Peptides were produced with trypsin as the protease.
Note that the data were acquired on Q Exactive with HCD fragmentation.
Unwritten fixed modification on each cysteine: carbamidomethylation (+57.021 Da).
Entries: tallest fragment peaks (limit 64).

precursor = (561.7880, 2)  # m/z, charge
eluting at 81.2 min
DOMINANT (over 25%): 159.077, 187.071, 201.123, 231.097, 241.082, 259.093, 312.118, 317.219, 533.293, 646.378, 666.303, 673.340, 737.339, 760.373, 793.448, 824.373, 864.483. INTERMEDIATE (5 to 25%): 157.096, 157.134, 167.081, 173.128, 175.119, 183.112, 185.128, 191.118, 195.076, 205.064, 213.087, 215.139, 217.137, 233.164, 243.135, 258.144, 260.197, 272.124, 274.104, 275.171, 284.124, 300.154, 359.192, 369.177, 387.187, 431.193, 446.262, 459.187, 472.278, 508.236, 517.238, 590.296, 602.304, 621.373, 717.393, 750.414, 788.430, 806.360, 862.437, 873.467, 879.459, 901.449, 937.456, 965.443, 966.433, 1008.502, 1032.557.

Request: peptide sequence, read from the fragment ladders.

The precursor ion at m/z 561.7880 carries charge 2+, so its neutral mass is 1121.561 Da.

y series | from C-terminus | start H2O + H+ (19.018):
y2 260.197: +241.179 = a gap that may be K + L/I (this step gives no order)
y3 317.219: +57.022 = G
y4 446.262: +129.043 = E
y5 533.293: +87.031 = S
y6 646.378: +113.085 = L/I
y7 793.448: +147.070 = F
y8 864.483: +71.035 = A
MH+ exceeds the last y ion by 258.09, corresponding to a mass that would fit E + E

b ions, from the N-terminus, starting at a proton (1.007):
b2 259.093: +258.086 = a mass that would fit E + E
b 806.360: +547.267 = an unresolved gap
Remainder from the last b ion to MH+ minus water: 298.20 = an unresolved gap

Combined: [258.086 Da]AFLSEG[241.179 Da]. These steps give only the mass of each gap. Read L as L or I.

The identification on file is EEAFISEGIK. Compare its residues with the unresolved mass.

258.086 = EE (calculated 258.085)
241.179 = IK (calculated 241.179)
Whole peptide: calculated 1121.560 Da, measured 1121.561.

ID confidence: 99%
What each peak is: a2 at 231.097, b2-H2O at 241.082, y5-H2O 2+ at 258.144, b2 at 259.093, y2 at 260.197, internal-SEG at 274.104, internal-EGI at 300.154, b3-H2O at 312.118, y3 at 317.219, internal-ISEG at 387.187, y4 at 446.262, b4-H2O at 459.187, y5 at 533.293, y6 at 646.378, y7 at 793.448, b7 at 806.360, y8 at 864.483